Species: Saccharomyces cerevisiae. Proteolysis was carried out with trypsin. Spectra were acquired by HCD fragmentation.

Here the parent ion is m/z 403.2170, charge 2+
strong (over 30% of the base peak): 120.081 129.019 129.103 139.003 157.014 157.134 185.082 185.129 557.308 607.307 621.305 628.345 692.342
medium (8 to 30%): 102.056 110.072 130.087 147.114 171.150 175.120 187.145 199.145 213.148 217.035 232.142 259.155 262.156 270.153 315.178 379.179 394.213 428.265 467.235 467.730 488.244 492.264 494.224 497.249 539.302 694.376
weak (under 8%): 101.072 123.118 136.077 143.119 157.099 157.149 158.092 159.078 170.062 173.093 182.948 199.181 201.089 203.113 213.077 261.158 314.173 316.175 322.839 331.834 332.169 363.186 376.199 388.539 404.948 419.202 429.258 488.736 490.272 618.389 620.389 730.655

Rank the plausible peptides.
LAELM[+15.9949]GR (0.99)

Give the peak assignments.
m/z 157.134: a_2
m/z 628.345: y_6-64
m/z 557.308: y_5-64
m/z 692.342: y_6
m/z 621.305: y_5
m/z 185.129: b_2
m/z 492.264: y_4
m/z 175.120: y_1
m/z 428.265: y_4-64
m/z 315.178: y_3-64
m/z 232.142: y_2
m/z 102.056: immonium E
m/z 379.179: y_3
m/z 394.213: prec-18^2
m/z 158.092: y_1-17
m/z 314.173: b_3

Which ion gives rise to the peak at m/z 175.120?
m/z: 175.120 | Ion: y_1 | Description: the last residue (R), charge 1+

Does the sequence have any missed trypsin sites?
No site was missed.

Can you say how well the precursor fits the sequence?
Compared with the calculated m/z (403.2155), the error amounts to +3.8 ppm.